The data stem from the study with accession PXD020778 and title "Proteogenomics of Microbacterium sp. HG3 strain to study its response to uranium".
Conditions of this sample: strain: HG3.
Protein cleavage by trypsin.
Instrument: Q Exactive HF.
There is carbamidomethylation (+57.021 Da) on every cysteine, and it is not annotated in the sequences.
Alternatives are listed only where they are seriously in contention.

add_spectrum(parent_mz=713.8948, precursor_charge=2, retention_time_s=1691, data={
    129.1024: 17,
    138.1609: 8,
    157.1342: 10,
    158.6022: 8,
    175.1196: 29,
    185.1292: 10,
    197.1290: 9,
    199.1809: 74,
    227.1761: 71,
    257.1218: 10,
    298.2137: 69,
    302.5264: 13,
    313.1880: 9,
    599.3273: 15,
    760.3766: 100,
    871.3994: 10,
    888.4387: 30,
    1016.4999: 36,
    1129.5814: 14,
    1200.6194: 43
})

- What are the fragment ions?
  175.1196 y1 +R
760.3766 y6
888.4387 y7 +Q
1016.4999 y8 +Q
1129.5814 y9 +I
1200.6194 y10 +A
227.1761 b2 +II
298.2137 b3 +A
199.1809 a2
157.1342 int IA-28
185.1292 int IA
313.1880 int AIQ

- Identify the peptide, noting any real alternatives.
  - IIAIQQPHTYSR | firm, 99%

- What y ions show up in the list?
  y1, y6, y7, y8, y9 and y10.

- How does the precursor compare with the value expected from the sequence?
  Theoretical m/z = 713.8937, thus error = +1.5 ppm.

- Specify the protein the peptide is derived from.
  UDP-N-acetylmuramate--L-alanine ligase (murC, A0A2T7WWA0, Microbacterium testaceum), residues 357 to 368; number of other genes with the same peptide: 2.